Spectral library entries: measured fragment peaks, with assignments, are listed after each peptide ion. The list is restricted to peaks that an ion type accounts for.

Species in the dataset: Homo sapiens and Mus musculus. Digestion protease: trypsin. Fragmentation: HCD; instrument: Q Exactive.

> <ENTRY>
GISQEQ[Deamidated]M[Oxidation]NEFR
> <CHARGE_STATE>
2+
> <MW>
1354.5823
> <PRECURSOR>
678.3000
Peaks
- 101.07 (123) (imm. Q)
- 102.06 (73) (imm. E)
- 120.08 (69) (imm. F)
- 143.12 (999) (a2)
- 171.11 (450) (b2)
- 175.12 (239) (y1)
- 216.10 (491) (SQ internal)
- 240.14 (120) (b3-H2O)
- 258.15 (351) (b3)
- 277.12 (248) (EF internal)
- 322.19 (299) (y2)
- 345.14 (75) (SQE internal)
- 451.23 (125) (y3)
- 540.72 (140) (y8-H2O++)
- 565.27 (201) (y4)
- 648.31 (116) (y5-CH4SO)
- 712.31 (200) (y5)
- 777.36 (269) (y6-CH4SO)
- 841.35 (339) (y6)
- 906.40 (414) (y7-CH4SO)
- 970.40 (556) (y7)
- 1034.46 (77) (y8-CH4SO)
- 1081.43 (57) (y8-NH3)
- 1098.47 (105) (y8)
- 1121.49 (287) (y9-CH4SO)
- 1185.49 (222) (y9)
How sure: 99%

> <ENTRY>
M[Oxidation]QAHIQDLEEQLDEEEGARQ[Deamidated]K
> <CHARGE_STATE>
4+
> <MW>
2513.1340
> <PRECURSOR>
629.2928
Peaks
- 201.12 (652) (DL-CO internal)
- 215.14 (366) (LE-CO internal)
- 229.12 (246) (DL internal)
- 241.08 (411) (EE-H2O internal)
- 243.13 (295) (LE internal)
- 259.09 (322) (EE internal)
- 420.69 (687) (b7++)
- 484.20 (463) (b4)
- 531.74 (593) (y9++)
- 560.32 (999) (y5)
- 579.28 (317) (b5-H2O)
- 588.28 (642) (y10++)
- 597.28 (383) (b5)
- 606.27 (242) (b10++)
- 643.31 (301) (y11-H2O++)
- 643.80 (356) (y11-NH3++)
- 652.31 (307) (y11++)
- 689.36 (660) (y6)
- 707.83 (307) (y12-H2O++)
- 708.33 (360) (y12-NH3++)
- 716.83 (455) (y12++)
- 725.34 (295) (b6)
- 772.34 (381) (y13-H2O++)
- 781.35 (613) (y13++)
- 800.39 (268) (y7-H2O)
- 818.40 (565) (y7)
- 840.37 (747) (b7)
- 895.41 (243) (y15++)
- 929.44 (398) (y8-H2O)
- 947.44 (731) (y8)
- 1062.47 (921) (y9)
- 1175.54 (390) (y10)
How sure: 90%

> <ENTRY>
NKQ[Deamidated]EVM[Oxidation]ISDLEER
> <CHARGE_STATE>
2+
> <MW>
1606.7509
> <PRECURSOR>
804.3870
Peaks
- 175.12 (383) (y1)
- 226.12 (854) (b2-NH3)
- 243.15 (780) (b2)
- 304.16 (600) (y2)
- 354.18 (367) (b3-H2O)
- 372.19 (746) (b3)
- 501.23 (338) (b4)
- 546.29 (675) (y4)
- 600.30 (302) (b5)
- 747.36 (466) (y12++)
- 748.35 (999) (y6)
- 772.38 (991) (p-CH4SO++)
- 795.37 (238) (p-H2O++)
- 795.87 (590) (p-NH3++)
- 860.41 (173) (b7)
- 861.43 (693) (y7)
- 944.47 (743) (y8-CH4SO)
- 1008.47 (797) (y8)
- 1043.54 (451) (y9-CH4SO)
- 1107.54 (608) (y9)
- 1172.58 (691) (y10-CH4SO)
- 1236.58 (668) (y10)
- 1301.63 (988) (y11-CH4SO)
- 1365.63 (906) (y11)
How sure: 99%

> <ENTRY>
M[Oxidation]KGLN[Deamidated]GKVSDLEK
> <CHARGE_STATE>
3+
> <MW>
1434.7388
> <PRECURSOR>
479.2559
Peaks
- 102.06 (142) (imm. E)
- 129.10 (999) (y1-H2O)
- 130.09 (258) (y1-NH3)
- 147.11 (338) (y1)
- 167.08 (47) (b3++)
- 212.14 (119) (b2-CH4SO)
- 258.15 (93) (y2-H2O)
- 276.14 (60) (b2)
- 276.16 (50) (y2)
- 333.16 (45) (b3)
- 389.24 (108) (y3)
- 438.25 (156) (y8++)
- 446.24 (120) (b4)
- 457.92 (68) (p-CH4SO+++)
- 473.25 (63) (p-H2O+++)
- 495.76 (130) (y9++)
- 504.27 (42) (y4)
- 524.26 (74) (b10++)
- 552.31 (55) (y10++)
- 561.27 (77) (b5)
- 571.81 (45) (y11-H2O++)
- 591.30 (315) (y5)
- 690.37 (301) (y6)
- 990.51 (53) (y9)
How sure: 99%

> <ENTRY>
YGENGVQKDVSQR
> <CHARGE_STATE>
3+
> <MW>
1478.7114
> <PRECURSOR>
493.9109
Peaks
- 102.06 (34) (imm. E)
- 136.08 (999) (imm. Y)
- 159.08 (20) (GE-CO internal)
- 172.07 (30) (NG internal)
- 175.12 (56) (y1)
- 187.07 (41) (GE internal)
- 193.10 (49) (a2)
- 221.09 (87) (b2)
- 271.14 (32) (NGV internal)
- 283.10 (17) (GEN-H2O internal)
- 301.11 (23) (GEN internal)
- 303.18 (18) (y2)
- 350.13 (17) (b3)
- 358.13 (34) (GENG internal)
- 366.70 (17) (y6++)
- 390.21 (121) (y3)
- 421.73 (37) (y7-H2O++)
- 422.22 (41) (y7-NH3++)
- 489.28 (135) (y4)
- 508.78 (92) (y9++)
- 557.29 (44) (y10-NH3++)
- 565.80 (114) (y10++)
- 604.30 (183) (y5)
- 621.32 (54) (y11-H2O++)
- 621.81 (47) (y11-NH3++)
- 630.32 (66) (y11++)
- 649.83 (29) (y12-H2O++)
- 650.32 (115) (y12-NH3++)
- 658.83 (389) (y12++)
- 732.40 (138) (y6)
- 843.43 (29) (y7-NH3)
- 860.45 (167) (y7)
- 959.52 (17) (y8)
- 1016.54 (23) (y9)
How sure: 99%